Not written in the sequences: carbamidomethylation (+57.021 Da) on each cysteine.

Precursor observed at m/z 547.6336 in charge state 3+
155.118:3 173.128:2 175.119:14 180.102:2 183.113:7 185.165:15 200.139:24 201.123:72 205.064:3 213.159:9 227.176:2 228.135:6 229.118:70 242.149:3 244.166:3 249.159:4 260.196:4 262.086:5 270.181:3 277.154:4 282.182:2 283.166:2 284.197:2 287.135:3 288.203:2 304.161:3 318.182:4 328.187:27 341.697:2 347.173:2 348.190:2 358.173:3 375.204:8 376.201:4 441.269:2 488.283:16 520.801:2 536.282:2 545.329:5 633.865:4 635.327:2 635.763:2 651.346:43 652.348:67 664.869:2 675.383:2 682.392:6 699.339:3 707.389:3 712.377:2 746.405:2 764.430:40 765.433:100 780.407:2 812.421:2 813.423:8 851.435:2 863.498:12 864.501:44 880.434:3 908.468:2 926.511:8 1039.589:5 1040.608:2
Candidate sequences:
1. NIM(ox)GGLLLMHADVIK 0.90
Molecular formula: C72H125N19O20S2
Calculated mass: 1639.8790 Da
Error: +0.0 ppm
Backbone bonds with an ion: 8 of 14
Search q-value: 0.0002
Protein match: Uncharacterized protein aq_328 (aq_328, O66665)
Taxon: Aquifex aeolicus
Matched peaks: a2 at 200.14; b2 at 228.14; y2 at 260.20; y6(2+) at 341.70; a3 at 347.17; y5 at 545.33; y12(2+) at 633.87; y13-CH4SO(2+) at 675.38; y6 at 682.39; y13(2+) at 707.39; y7 at 813.42; y8 at 926.51; y9 at 1039.59
Looks chimeric with: DLVIYLAER, charge 2, m/z 546.31; its peaks: y1 at 175.12; b2 at 229.12; y2 at 304.16; b3 at 328.19; b4 at 441.27; y4 at 488.28; y5 at 651.35; y6 at 764.43; y7 at 863.50

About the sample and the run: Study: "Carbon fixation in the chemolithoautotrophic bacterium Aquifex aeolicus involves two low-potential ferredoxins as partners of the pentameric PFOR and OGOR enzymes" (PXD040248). This one is from Aquifex aeolicus. Experimental condition: strain: VF5; material: cells; medium: SME mineral medium with thiosulfate under H2/CO2; time: late exponential phase; extract: total protein extract (5% SDS), S-Trap digestion. Enzyme used for proteolysis: trypsin. Spectra from Q Exactive, fragmentation method HCD.